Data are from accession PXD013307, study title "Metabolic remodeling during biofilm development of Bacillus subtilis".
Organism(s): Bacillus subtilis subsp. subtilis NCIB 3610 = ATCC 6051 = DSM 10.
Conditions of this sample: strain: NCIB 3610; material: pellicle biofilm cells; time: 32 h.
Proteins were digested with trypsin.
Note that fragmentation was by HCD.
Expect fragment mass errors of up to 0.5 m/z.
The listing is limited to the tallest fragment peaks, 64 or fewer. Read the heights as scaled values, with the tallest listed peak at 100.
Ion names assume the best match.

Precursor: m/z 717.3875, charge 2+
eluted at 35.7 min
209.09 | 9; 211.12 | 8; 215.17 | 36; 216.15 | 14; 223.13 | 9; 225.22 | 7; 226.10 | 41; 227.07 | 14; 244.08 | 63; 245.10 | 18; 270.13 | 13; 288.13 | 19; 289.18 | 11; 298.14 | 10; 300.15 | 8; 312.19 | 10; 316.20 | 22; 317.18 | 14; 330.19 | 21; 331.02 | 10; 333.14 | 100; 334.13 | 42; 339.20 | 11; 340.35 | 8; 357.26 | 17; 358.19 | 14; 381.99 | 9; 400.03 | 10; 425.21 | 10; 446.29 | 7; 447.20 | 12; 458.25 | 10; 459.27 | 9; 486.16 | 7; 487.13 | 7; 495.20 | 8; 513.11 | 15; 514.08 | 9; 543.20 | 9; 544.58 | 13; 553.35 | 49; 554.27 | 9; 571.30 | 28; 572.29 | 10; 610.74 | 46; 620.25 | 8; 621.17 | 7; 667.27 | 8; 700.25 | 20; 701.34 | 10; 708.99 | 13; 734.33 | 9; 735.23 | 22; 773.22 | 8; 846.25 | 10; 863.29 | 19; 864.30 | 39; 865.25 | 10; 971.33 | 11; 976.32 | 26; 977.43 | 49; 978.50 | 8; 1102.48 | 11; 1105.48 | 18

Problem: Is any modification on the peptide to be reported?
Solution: Negative.

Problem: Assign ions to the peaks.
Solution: [(333.14, "y2"), (446.29, "y3"), (620.25, "y5"), (734.33, "y6"), (863.29, "y7"), (976.32, "y8"), (610.74, "y10^2+"), (215.17, "b2"), (330.19, "b3"), (458.25, "b4"), (571.30, "b5"), (700.25, "b6"), (316.20, "y2-17"), (312.19, "b3-18"), (971.33, "b9-17"), (572.29, "b5 isotope"), (701.34, "b6 isotope")]

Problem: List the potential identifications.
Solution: TLDKLENSSIWK 99%